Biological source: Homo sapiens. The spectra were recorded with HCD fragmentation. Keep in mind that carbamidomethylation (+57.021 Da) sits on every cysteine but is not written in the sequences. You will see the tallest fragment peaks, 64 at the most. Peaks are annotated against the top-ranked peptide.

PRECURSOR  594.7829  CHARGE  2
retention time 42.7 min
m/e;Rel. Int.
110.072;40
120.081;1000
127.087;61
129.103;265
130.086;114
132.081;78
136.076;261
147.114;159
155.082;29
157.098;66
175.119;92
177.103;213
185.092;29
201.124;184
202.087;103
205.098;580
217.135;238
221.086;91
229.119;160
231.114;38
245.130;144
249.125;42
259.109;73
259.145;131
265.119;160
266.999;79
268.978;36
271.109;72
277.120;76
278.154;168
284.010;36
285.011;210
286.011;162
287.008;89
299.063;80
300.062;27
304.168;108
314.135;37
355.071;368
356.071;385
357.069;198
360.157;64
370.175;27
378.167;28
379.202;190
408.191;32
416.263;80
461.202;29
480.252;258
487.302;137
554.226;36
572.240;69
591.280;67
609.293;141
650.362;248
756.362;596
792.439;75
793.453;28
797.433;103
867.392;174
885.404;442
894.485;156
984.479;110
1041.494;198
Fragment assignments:
y1 +K: 147.114
y2 +M: 278.154
y3 +T: 379.202
y4 +T: 480.252
y5 +E: 609.293
y6 +F: 756.362
y7 +E: 885.404
y8 +V: 984.479
y9 +G: 1041.494
b2 +FG: 205.098
b3 +V: 304.168
y1-H2O: 129.103
y1-NH3: 130.086
y5-H2O: 591.280
y6-NH3²⁺: 370.175
y7-H2O: 867.392
a2: 177.103
GV internal: 157.098
VE-CO internal: 201.124
VE internal: 229.119
EF-CO internal: 249.125
EF-H2O internal: 259.109
EF internal: 277.120
FET-H2O internal: 360.157
FET internal: 378.167
imm F: 120.081
Rank 1: FGVEFETTMK, high, 99%
Molecular formula: C54H81N11O17S | Mass error: -1.7 ppm | Explained intensity: 56%